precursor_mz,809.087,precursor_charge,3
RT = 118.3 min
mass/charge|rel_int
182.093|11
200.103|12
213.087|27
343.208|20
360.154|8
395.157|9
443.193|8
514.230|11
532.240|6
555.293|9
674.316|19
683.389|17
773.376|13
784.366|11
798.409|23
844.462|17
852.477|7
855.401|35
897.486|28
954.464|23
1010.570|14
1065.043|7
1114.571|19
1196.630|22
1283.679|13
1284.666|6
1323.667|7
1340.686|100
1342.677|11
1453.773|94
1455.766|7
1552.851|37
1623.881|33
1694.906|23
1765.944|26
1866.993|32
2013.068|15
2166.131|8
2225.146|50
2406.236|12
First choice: QAPDFTAAAVLGSGEIVDKFNFK, 0.99
Modified residues: none; Formula: C111H169N27O34; Theoretical neutral mass: 2424.2325 Da; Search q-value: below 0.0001; Residues the ladder does not order: Q1-A2, D4-F5, G14-E15, F20-K23
Fragment annotation:
ion	m/z
y12+	1340.686
y13+	1453.773
y14+	1552.851
b9-H2O+	855.401
y15+	1623.881
y18+	1866.993
y7+	897.486
internal PD	213.087
y17+	1765.944
b10-H2O+	954.464
y6+	798.409
y16+	1694.906
y10+	1196.630
y5+	683.389
y8+	1010.570
y11+	1283.679
b2+	200.103
b2-H2O+	182.093
b8-H2O+	784.366
b4-NH3+	395.157
y4+	555.293
internal PDF	360.154
y12-NH3+	1323.667
y20++	1065.043
internal PDFTA	532.240

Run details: Species of origin: Salmonella enterica subsp. enterica serovar Typhimurium str. 14028S. Experimental condition: strain: 14028s (NCTC 12023); genotype: wild type; material: whole cell lysate; treatment: growth temperature 20 °C; medium: LB medium. Cleaved with trypsin. The mass spectrometer used for acquisition was Q Exactive.